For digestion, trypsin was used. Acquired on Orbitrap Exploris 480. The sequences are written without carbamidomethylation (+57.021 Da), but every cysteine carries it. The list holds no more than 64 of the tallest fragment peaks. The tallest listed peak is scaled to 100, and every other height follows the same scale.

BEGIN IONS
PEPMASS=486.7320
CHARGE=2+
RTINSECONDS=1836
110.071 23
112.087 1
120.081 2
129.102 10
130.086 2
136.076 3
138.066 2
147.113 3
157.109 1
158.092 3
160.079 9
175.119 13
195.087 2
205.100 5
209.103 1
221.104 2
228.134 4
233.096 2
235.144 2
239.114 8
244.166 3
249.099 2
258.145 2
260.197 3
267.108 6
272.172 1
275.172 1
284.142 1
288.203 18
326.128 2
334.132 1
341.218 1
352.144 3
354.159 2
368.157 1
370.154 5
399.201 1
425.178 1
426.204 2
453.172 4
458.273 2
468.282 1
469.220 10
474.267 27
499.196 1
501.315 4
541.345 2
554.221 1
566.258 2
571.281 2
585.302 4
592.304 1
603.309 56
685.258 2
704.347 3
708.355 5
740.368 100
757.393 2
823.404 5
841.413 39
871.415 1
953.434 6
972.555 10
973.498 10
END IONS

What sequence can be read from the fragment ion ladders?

The precursor at m/z 486.7320, charge 2+, has a neutral mass of 971.449 Da.

In the y series, reading runs from the C-terminus and begins at water plus a proton (19.018):
y1 175.119: +156.101 = R
y2 288.203: +113.084 = L/I
y ion 474.267: +186.064 = perhaps W, or A + D, or E + G (order unknown)
y ion 603.309: +129.042 = E
y ion 740.368: +137.059 = H
y ion 841.413: +101.045 = T
From the end of the y ladder to the whole peptide (MH+): 131.04 = M

b series, N-terminal end first, starting from the mass of a proton (1.007):
b2 233.096: +232.089 = perhaps M + T (order unknown)
b3 370.154: +137.058 = H
b4 499.196: +129.042 = E
b ion 685.258: +186.062 = perhaps W, or A + D, or E + G (order unknown)
Whole peptide (MH+, less water) minus the last b ion: 269.19 = perhaps L/I + R (order unknown)

These singly charged ions give only part of the sequence: MTHE(186.062 Da)LR. Any L could be I.

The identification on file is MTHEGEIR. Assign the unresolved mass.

- GE: calculated 186.064, observed 186.062
The peptide's calculated mass is 971.449 Da.

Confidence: very high, 99%
Peak labels:
ion	m/z
y1	175.119
y2	288.203
y4	474.267
y5	603.309
y6	740.368
y7	841.413
b2	233.096
b3	370.154
b4	499.196
b6	685.258
y1-18	157.109
y1-17	158.092
y5-18	585.302
y7-18	823.404
b3-18	352.144
b6-18(2+)	334.132
a2	205.100
int TH-18	221.104
int TH	239.114
int HE-18	249.099
int HE	267.108
int THE	368.157
int THEG	425.178
int HEGE	453.172
immonium H	110.071
immonium R-17	112.087